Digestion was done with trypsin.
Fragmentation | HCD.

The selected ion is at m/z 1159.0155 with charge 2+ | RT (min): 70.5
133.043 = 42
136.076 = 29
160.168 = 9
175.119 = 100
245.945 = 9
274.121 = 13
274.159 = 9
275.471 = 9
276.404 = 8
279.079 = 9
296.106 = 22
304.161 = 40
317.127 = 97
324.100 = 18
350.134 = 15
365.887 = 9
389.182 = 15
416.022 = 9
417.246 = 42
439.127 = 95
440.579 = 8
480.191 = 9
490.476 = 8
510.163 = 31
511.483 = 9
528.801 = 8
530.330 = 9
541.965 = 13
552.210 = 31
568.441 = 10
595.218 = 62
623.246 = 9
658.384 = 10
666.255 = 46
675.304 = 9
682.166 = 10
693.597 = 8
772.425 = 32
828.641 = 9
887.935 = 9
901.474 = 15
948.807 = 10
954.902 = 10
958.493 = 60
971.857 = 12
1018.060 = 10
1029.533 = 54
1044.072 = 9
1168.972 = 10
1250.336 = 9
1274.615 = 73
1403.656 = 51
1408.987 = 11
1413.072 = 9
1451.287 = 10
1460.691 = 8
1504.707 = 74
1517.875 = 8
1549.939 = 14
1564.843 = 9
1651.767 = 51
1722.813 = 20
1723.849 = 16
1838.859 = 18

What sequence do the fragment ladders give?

Precursor m/z 1159.0155, charge 2+, neutral mass 2316.016 Da.

Stepping through the y ions from the C-terminus, beginning from water plus a proton (19.018):
y1 175.119: +156.101 = R
y2 304.161: +129.042 = E
y3 417.246: +113.085 = L/I
y4 530.330: +113.084 = L/I
y5 658.384: +128.054 = Q
y6 772.425: +114.041 = N
y7 901.474: +129.049 = E
y8 958.493: +57.019 = G
y9 1029.533: +71.040 = A
y11 1274.615: +245.082 = a gap (could be M + N, in either order)
y12 1403.656: +129.041 = E
y13 1504.707: +101.051 = T
y14 1651.767: +147.060 = F
y15 1722.813: +71.046 = A
Step from the last y ion to MH+: 594.21 = an unassigned stretch

The b ions, taken from the N-terminus, build up from a proton (1.007):
b2 317.127: +316.120 = a gap (could be C(+57.02) + R, in either order)
b3 480.191: +163.064 = Y
b4 595.218: +115.027 = D
b5 666.255: +71.037 = A

Together the steps give [316.120]YDAFTE[245.082]AGENQLLER, with each open stretch written as its mass. L = Leu or Ile.

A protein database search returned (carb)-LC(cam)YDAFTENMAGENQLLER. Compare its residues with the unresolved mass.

316.120: (carb)-LC(cam), 316.121 by calculation
245.082: NM, 245.083 by calculation
Calculated mass 2316.015 Da; observed 2316.016 Da.

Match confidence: confident
Assignments: 175.12: y1 | 304.16: y2 | 417.25: y3 | 530.33: y4 | 658.38: y5 | 772.43: y6 | 901.47: y7 | 958.49: y8 | 1029.53: y9 | 1274.62: y11 | 1403.66: y12 | 1504.71: y13 | 1651.77: y14 | 1722.81: y15 | 317.13: b2 | 480.19: b3 | 595.22: b4 | 666.26: b5 | 296.11: internal-C(cam)Y-CO | 324.10: internal-C(cam)Y | 350.13: internal-YDA | 439.13: internal-C(cam)YD | 510.16: internal-C(cam)YDA | 133.04: imm C(cam) | 136.08: imm Y